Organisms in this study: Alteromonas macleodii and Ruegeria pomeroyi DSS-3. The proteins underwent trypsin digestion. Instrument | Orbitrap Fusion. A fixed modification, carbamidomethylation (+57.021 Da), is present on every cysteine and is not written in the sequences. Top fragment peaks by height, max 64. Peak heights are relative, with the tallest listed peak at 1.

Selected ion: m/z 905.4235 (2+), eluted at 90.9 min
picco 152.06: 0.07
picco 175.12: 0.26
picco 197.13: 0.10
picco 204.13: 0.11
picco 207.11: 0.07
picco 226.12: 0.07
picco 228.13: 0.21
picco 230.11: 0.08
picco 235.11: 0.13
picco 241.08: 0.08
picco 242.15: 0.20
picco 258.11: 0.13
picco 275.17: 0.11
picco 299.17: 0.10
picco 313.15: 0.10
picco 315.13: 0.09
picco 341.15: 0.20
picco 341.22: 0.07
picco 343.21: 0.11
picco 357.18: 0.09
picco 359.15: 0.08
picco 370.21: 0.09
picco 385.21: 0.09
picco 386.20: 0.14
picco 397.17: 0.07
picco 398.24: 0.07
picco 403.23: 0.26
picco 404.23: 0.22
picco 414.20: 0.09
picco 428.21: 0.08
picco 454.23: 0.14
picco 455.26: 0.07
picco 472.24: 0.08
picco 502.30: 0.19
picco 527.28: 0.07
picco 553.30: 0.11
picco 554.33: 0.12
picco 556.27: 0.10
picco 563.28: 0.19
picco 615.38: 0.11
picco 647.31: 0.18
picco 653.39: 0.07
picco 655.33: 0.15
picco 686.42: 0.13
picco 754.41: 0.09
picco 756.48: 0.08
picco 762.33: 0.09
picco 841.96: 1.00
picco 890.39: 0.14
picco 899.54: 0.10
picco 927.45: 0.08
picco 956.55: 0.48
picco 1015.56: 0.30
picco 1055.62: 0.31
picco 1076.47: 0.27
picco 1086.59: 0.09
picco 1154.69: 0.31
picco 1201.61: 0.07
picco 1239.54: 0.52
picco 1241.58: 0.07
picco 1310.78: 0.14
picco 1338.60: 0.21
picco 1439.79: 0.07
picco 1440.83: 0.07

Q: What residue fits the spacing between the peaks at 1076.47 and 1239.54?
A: The step is 163.07; tyrosine (Y) has residue mass 163.06 and matches it.

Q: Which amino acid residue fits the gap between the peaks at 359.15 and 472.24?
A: Between the peaks lies a gap of 113.09, matching leucine or isoleucine (L/I), for which the residue mass is 113.08.

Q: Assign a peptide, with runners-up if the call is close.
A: ETGALVYWQDAGDSAAR
Estimated probability: 99%
Other possibilities: nothing close

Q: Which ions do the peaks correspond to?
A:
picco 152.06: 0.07 [n/a]
picco 175.12: 0.26 [y1]
picco 197.13: 0.10 [n/a]
picco 204.13: 0.11 [n/a]
picco 207.11: 0.07 [n/a]
picco 226.12: 0.07 [n/a]
picco 228.13: 0.21 [n/a]
picco 230.11: 0.08 [internal-TGA]
picco 235.11: 0.13 [n/a]
picco 241.08: 0.08 [n/a]
picco 242.15: 0.20 [n/a]
picco 258.11: 0.13 [n/a]
picco 275.17: 0.11 [n/a]
picco 299.17: 0.10 [n/a]
picco 313.15: 0.10 [n/a]
picco 315.13: 0.09 [internal-QDA]
picco 341.15: 0.20 [b4-18]
picco 341.22: 0.07 [internal-GALV]
picco 343.21: 0.11 [n/a]
picco 357.18: 0.09 [n/a]
picco 359.15: 0.08 [b4]
picco 370.21: 0.09 [n/a]
picco 385.21: 0.09 [n/a]
picco 386.20: 0.14 [n/a]
picco 397.17: 0.07 [n/a]
picco 398.24: 0.07 [n/a]
picco 403.23: 0.26 [n/a]
picco 404.23: 0.22 [y4]
picco 414.20: 0.09 [n/a]
picco 428.21: 0.08 [n/a]
picco 454.23: 0.14 [b5-18]
picco 455.26: 0.07 [n/a]
picco 472.24: 0.08 [b5]
picco 502.30: 0.19 [n/a]
picco 527.28: 0.07 [n/a]
picco 553.30: 0.11 [b6-18]
picco 554.33: 0.12 [n/a]
picco 556.27: 0.10 [n/a]
picco 563.28: 0.19 [n/a]
picco 615.38: 0.11 [n/a]
picco 647.31: 0.18 [y7]
picco 653.39: 0.07 [n/a]
picco 655.33: 0.15 [n/a]
picco 686.42: 0.13 [n/a]
picco 754.41: 0.09 [n/a]
picco 756.48: 0.08 [n/a]
picco 762.33: 0.09 [y8]
picco 841.96: 1.00 [n/a]
picco 890.39: 0.14 [y9]
picco 899.54: 0.10 [n/a]
picco 927.45: 0.08 [n/a]
picco 956.55: 0.48 [n/a]
picco 1015.56: 0.30 [n/a]
picco 1055.62: 0.31 [n/a]
picco 1076.47: 0.27 [y10]
picco 1086.59: 0.09 [n/a]
picco 1154.69: 0.31 [n/a]
picco 1201.61: 0.07 [n/a]
picco 1239.54: 0.52 [y11]
picco 1241.58: 0.07 [n/a]
picco 1310.78: 0.14 [n/a]
picco 1338.60: 0.21 [y12]
picco 1439.79: 0.07 [n/a]
picco 1440.83: 0.07 [n/a]
Looks chimeric with: AAVQEGVVVGGGVALVQAGK/2 at m/z 905.01, with y2 at 204.13 | b3 at 242.15 | y3 at 275.17 | b4 at 370.21 | y4 at 403.23 | y5 at 502.30 | b6 at 556.27 | y6 at 615.38 | y7 at 686.42 | b8 at 754.41 | y11 at 956.55 | y12 at 1055.62 | y13 at 1154.69 | y15 at 1310.78